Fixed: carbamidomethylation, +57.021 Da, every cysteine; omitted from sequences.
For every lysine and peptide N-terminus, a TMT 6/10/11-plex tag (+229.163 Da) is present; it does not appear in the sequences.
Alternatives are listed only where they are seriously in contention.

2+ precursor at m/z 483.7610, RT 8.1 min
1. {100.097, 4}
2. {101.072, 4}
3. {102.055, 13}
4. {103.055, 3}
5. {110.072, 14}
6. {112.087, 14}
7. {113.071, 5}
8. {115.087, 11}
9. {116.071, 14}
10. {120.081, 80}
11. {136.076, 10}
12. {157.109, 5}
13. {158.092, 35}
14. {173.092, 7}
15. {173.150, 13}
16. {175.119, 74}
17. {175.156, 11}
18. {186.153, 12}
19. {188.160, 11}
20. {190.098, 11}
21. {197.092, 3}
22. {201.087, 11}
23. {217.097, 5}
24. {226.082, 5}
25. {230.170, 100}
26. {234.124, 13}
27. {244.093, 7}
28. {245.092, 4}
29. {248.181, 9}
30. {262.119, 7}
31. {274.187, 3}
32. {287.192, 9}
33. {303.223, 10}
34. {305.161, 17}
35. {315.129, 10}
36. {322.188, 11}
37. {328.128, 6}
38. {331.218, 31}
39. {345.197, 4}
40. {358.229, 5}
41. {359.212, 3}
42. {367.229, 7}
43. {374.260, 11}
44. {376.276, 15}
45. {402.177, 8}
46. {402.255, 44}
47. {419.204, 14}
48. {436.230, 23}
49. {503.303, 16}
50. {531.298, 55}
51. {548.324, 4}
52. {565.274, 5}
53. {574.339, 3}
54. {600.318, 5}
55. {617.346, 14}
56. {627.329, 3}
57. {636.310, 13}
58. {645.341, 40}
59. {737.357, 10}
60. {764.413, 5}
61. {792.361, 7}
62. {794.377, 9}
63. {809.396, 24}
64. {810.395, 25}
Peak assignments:
| m/z | ion |
|---|---|
| 230.170 | intact tag |
| 120.081 | immonium F |
| 175.119 | y1 |
| 402.255 | b2 |
| 645.341 | b5 |
| 158.092 | y1-NH3 |
| 331.218 | b1 |
| 305.161 | y2-NH3 |
| 419.204 | y3-H2O |
| 112.087 | immonium R-NH3 |
| 617.346 | a5 |
| 636.310 | y6 |
| 374.260 | a2 |
| 322.188 | y2 |
| 303.223 | a1 |
| 315.129 | internal AAGD |
| 244.093 | internal AGD |
| 565.274 | y5 |
| 157.109 | y1-H2O |
| 627.329 | b5-H2O |
Top candidate: TAAGDFR [more likely than not]
Observed mass: 965.507 Da

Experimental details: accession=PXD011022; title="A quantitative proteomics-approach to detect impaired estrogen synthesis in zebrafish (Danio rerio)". In terms of species, the sample is from Danio rerio. Protease for the digest: trypsin. Instrument | Q Exactive.